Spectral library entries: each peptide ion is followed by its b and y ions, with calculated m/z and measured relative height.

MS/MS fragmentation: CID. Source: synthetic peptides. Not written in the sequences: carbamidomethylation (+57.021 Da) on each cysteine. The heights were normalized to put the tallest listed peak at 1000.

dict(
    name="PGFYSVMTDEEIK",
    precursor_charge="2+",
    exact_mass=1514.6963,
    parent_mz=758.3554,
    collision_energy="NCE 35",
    x=[260.197,302.150,367.682,389.239,433.202,465.213,482.736,518.282,526.252,552.245,607.784,633.309,651.314,681.318,734.357,782.354,865.397,883.402,964.466,998.429,1051.498,1127.471,1214.561,1256.514,1361.629,1369.598,1418.651],
    relInt=[80,240,10,80,10,230,20,160,40,150,30,400,180,30,490,100,920,50,480,210,1000,60,450,190,160,130,50],
    label=["y2","b3","y6++","y3","y7++","b4","y8++","y4","y9++","b5","y10++","y5","b6","y11++","y6","b7","y7","b8","y8","b9","y9","b10","y10","b11","y11","b12","y12"]
)

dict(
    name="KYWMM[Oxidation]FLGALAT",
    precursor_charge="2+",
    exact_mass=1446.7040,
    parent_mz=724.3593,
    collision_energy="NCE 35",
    x=[572.770,609.285,629.312,664.830,692.398,1144.532,1257.616],
    relInt=[91,91,364,1000,91,182,91],
    label=["b9++","b4","b10++","b11++","y7","b9","b10"]
)

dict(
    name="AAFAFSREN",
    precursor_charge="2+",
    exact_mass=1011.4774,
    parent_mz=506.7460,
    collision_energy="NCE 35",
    x=[253.122,262.103,290.150,326.656,361.187,362.175,376.198,418.204,435.709,440.719,471.227,595.287,652.305,723.342,751.389,870.410,880.431],
    relInt=[10,90,260,40,440,80,80,210,1000,330,110,100,810,320,230,100,310],
    label=["y4++","y2","b3","y5++","b4","y6++","b7++","y3","y7++","b8++","y8++","b6","y5","y6","b7","y7","b8"]
)

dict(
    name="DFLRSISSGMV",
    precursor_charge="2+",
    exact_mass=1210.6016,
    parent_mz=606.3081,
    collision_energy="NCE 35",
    x=[249.127,263.103,306.148,376.187,393.180,410.222,418.718,475.260,480.212,482.248,532.288,547.769,548.795,593.296,619.320,680.328,732.404,819.436,836.429,906.468,949.514,963.489,1094.530],
    relInt=[30,40,20,20,60,10,10,50,180,120,100,1000,350,30,10,50,280,170,60,100,60,230,120],
    label=["y2","b2","y3","b3","y4","b7++","y8++","y9++","y5","b9++","b4","b10++","y10++","y6","b5","y7","b6","b7","y8","b8","y9","b9","b10"]
)

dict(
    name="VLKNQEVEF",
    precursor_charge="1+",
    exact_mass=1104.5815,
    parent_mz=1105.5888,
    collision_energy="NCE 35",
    x=[455.298,523.240,583.356,651.298,712.399,765.341,811.467,893.436,940.510,1006.520],
    relInt=[100,20,130,40,400,80,840,380,1000,40],
    label=["b4","y4","b5","y5","b6","y6","b7","y7","b8","y8"]
)

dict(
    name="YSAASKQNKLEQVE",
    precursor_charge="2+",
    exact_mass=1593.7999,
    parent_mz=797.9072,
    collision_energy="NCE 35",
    x=[247.129,322.140,375.187,393.177,480.209,504.230,546.296,558.306,601.822,608.304,610.817,617.314,637.341,672.859,674.846,716.376,724.381,736.362,745.409,850.405,859.452,978.500,987.511,1091.584,1115.605,1202.638,1220.627,1273.675,1348.686,1431.744],
    relInt=[20,60,100,60,60,20,100,20,70,110,40,30,170,140,460,400,1000,180,110,100,130,190,140,200,150,140,240,30,30,20],
    label=["y2","b3","y3","b4","b5","y4","b10++","y9++","y10++","b6","b11++","y5","y11++","y12++","b12++","y13++","b13++","b7","y6","b8","y7","b9","y8","b10","y9","y10","b11","y11","b12","y13"]
)

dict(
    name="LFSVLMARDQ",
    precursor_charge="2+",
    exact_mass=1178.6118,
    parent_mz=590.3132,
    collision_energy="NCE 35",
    x=[261.160,262.103,348.192,367.187,416.721,418.204,447.260,459.765,460.237,489.242,517.279,533.771,560.344],
    relInt=[290,320,150,30,20,630,170,30,150,1000,120,90,430],
    label=["b2","y2","b3","y6++","y7++","y3","b4","b8++","y8++","y4","b9++","y9++","b5"]
)

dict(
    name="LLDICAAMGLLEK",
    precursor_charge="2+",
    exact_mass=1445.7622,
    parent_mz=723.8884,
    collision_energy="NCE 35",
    x=[227.175,276.155,342.202,389.239,455.286,496.749,502.324,553.291,559.345,610.804,615.317,667.346,686.354,690.385,757.391,761.423,832.460,888.432,945.453,992.490,1058.537,1105.574,1171.621,1220.601,1300.664],
    relInt=[70,60,360,260,120,60,180,40,500,90,130,80,170,370,170,370,410,250,130,1000,260,210,150,650,130],
    label=["b2","y2","b3","y3","b4","y9++","y4","y10++","y5","y11++","b5","y12++","b6","y6","b7","y7","y8","b8","b9","y9","b10","y10","b11","y11","b12"]
)

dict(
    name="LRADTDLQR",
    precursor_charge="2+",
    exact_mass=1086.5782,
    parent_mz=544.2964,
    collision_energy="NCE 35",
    x=[175.119,270.192,303.178,393.211,416.262,456.257,457.241,487.754,531.289,557.304,632.336,672.331,747.363,785.415,818.400,913.474],
    relInt=[70,60,20,30,930,400,100,40,20,20,430,1000,60,110,270,180],
    label=["y1","b2","y2","b7++","y3","b4","b8++","y8++","y4","b5","y5","b6","y6","b7","y7","b8"]
)

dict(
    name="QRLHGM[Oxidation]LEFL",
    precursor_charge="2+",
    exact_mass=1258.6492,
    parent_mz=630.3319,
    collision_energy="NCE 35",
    x=[279.170,285.167,370.187,398.251,408.213,426.729,491.250,521.297,535.310,564.785,566.303,592.331,725.354,739.367,852.451,862.413,975.497,981.493],
    relInt=[120,50,70,50,20,80,840,30,240,1000,30,30,70,60,90,50,40,140],
    label=["y2","b2","b6++","b3","y3","b7++","b8++","y4","b4","b9++","y9++","b5","y6","b6","b7","y7","y8","b8"]
)

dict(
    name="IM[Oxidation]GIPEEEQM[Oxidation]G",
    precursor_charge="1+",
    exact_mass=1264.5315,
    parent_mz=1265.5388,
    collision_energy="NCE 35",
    x=[609.218,657.328,786.370,835.314,915.413,948.398,1005.419,1043.471,1152.455,1190.507],
    relInt=[10,20,40,1000,70,20,130,80,10,110],
    label=["y5","b6","b7","y7","b8","y8","y9","b9","y10","b10"]
)